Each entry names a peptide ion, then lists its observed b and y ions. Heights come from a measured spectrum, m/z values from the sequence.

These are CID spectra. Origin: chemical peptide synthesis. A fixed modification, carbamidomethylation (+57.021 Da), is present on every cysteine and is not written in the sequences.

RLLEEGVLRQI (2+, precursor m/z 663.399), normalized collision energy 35
260.160 2 y2
270.192 3 b2
383.277 7 b3
399.229 10 b7^2
416.262 4 y3
512.319 43 b4
529.346 4 y4
533.822 100 b9^2
597.851 79 b10^2
628.414 2 y5
641.362 43 b5
685.436 51 y6
698.383 8 b6
797.452 41 b7
814.478 38 y7
910.536 34 b8
943.521 9 y8
1056.605 15 y9
1066.637 3 b9
1169.689 15 y10

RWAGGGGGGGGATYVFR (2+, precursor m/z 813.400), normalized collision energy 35
322.187 18 y2
343.188 29 b2
378.680 6 b9^2
407.191 12 b10^2
414.225 12 b3
421.256 12 y3
464.238 12 y9^2
471.246 35 b4
521.259 18 y11^2
521.744 29 b13^2
528.268 18 b5
549.770 24 y12^2
578.281 24 y13^2
584.319 29 y4
585.289 53 b6
603.276 47 b14^2
642.311 53 b7
652.810 18 b15^2
685.367 59 y5
699.332 59 b8
726.344 47 b16^2
735.350 47 y16^2
756.404 65 y6
870.447 41 y8
927.468 24 y9
941.434 65 b12
984.490 35 y10
1041.511 47 y11
1042.481 76 b13
1098.533 18 y12
1155.554 35 y13
1205.545 88 b14
1212.576 53 y14
1283.613 65 y15
1304.613 65 b15
1451.682 100 b16
1469.692 82 y16

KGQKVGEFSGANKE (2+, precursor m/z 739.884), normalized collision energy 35
276.155 2 y2
314.182 3 b3
390.198 5 y3
441.204 2 y8^2
442.277 10 b4
461.235 1 y4
481.259 3 b9^2
509.769 2 b10^2
518.257 8 y5
541.346 6 b5
545.288 1 b11^2
583.296 4 y11^2
602.309 19 b12^2
605.289 8 y6
647.325 6 y12^2
666.357 100 b13^2
675.836 66 y13^2
727.410 12 b7
752.357 12 y7
874.478 12 b8
881.400 3 y8
938.421 34 y9
961.510 7 b9
1018.532 11 b10
1037.490 19 y10
1089.569 14 b11
1165.585 3 y11
1203.612 18 b12
1350.665 5 y13

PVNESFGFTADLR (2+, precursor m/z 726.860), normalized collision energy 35
288.203 57 y2
311.171 15 b3
403.230 8 y3
440.214 22 b4
474.267 10 y4
507.256 1 y9^2
527.246 16 b5
571.777 4 y10^2
575.315 37 y5
628.799 8 y11^2
674.314 16 b6
678.333 6 y12^2
779.405 100 y7
878.404 12 b8
926.473 72 y8
979.452 5 b9
1013.505 76 y9
1050.489 4 b10
1142.548 20 y10
1165.516 46 b11
1256.591 65 y11
1278.600 7 b12
1355.659 4 y12

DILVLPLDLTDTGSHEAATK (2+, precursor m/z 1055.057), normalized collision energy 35
342.202 14 b3
390.235 1 y4
441.271 24 b4
519.277 2 y5
554.355 13 b5
615.802 3 y12^2
651.408 2 b6
656.336 5 y6
729.857 2 y14^2
743.368 3 y7
764.492 4 b7
778.384 42 y15^2
800.390 7 y8
834.926 37 y16^2
860.444 1 b16^2
879.519 3 b8
884.460 16 y17^2
901.437 19 y9
941.002 11 y18^2
982.005 4 b19^2
992.603 5 b9
997.544 7 y19^2
1016.464 11 y10
1093.650 2 b10
1117.512 15 y11
1208.677 3 b11
1230.596 13 y12
1309.725 4 b12
1345.623 9 y13
1458.707 4 y14
1555.760 100 y15
1590.837 1 b15
1668.844 16 y16
1719.880 3 b16
1767.912 2 y17
1790.917 2 b17
1861.954 1 b18
1963.002 1 b19

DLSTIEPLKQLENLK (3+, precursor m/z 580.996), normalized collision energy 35
229.118 8 b2
316.150 2 b3
493.306 3 y8^2
499.282 6 b9^2
503.282 2 y4
530.282 1 b5
541.832 3 y9^2
563.311 13 b10^2
606.353 7 y10^2
619.853 1 b11^2
662.895 10 y11^2
713.419 16 y12^2
756.935 100 y13^2

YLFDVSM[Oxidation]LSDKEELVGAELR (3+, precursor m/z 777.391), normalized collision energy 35
277.155 2 b2
288.203 8 y2
417.246 6 y3
424.223 2 b3
488.283 16 y4
539.250 2 b4
545.304 100 y5
572.322 1 y10^2
629.836 1 y11^2
638.318 4 b5
644.373 36 y6
673.352 1 y12^2
722.837 5 b12^2
729.894 3 y13^2
757.457 11 y7
787.358 25 b13^2
803.411 1 y14^2
843.900 77 b14^2
846.927 7 y15^2
872.386 5 b7
886.499 4 y8
893.434 73 b15^2
896.461 2 y16^2
921.945 21 b16^2
953.975 1 y17^2
957.464 13 b17^2
985.470 3 b8
1021.985 9 b18^2
1027.509 20 y18^2
1072.502 2 b9
1078.527 4 b19^2
1084.051 1 y19^2
1187.529 1 b10
1573.709 1 b13

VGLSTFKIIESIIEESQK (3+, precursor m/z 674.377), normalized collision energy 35
270.181 1 b3
357.213 1 b4
362.203 7 y3
367.190 4 y6^2
423.732 2 y7^2
458.261 3 b5
467.248 3 y8^2
480.300 3 b9^2
491.246 13 y4
531.769 4 y9^2
544.821 7 b10^2
588.311 17 y10^2
605.329 3 b6
620.289 32 y5
644.879 40 b12^2
701.421 12 b13^2
708.901 2 y12^2
733.373 100 y6
765.943 16 b14^2
782.435 4 y13^2
830.464 14 b15^2
832.959 4 y14^2
846.457 8 y7
873.980 2 b16^2
876.475 10 y15^2
933.017 1 y16^2
933.489 7 y8
938.009 9 b17^2
959.592 5 b9
961.528 5 y17^2
1062.531 4 y9
1088.635 3 b10
1175.667 6 b11
1288.699 4 y11

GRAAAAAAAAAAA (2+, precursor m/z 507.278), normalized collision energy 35
161.092 2 y2
214.130 1 b2
232.129 2 y3
285.167 2 b3
303.166 1 y4
356.204 5 b4
374.203 1 y5
391.717 18 b10^2
427.241 100 b5
445.241 2 y6
462.754 63 b12^2
478.767 6 y12^2
498.278 12 b6
516.278 2 y7
569.315 4 b7
587.315 7 y8
640.353 7 b8
711.390 4 b9
782.427 6 b10
853.464 8 b11

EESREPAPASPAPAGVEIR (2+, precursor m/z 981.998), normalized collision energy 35
288.203 5 y2
484.228 2 b9^2
502.226 6 b4
573.336 2 y5
582.822 1 y12^2
631.268 8 b5
724.344 2 b15^2
741.425 7 y7
799.358 6 b7
809.439 2 y16^2
812.462 1 y8
838.400 1 b17^2
852.955 100 y17^2
909.515 13 y9
917.476 23 y18^2
967.448 7 b9
996.547 5 y10
1054.480 4 b10
1067.584 1 y11
1164.637 16 y12
1222.570 7 b12
1235.674 2 y13
1332.727 28 y14
1390.660 2 b14
1461.770 5 y15
1546.750 2 b16
1675.792 13 b17
1788.876 3 b18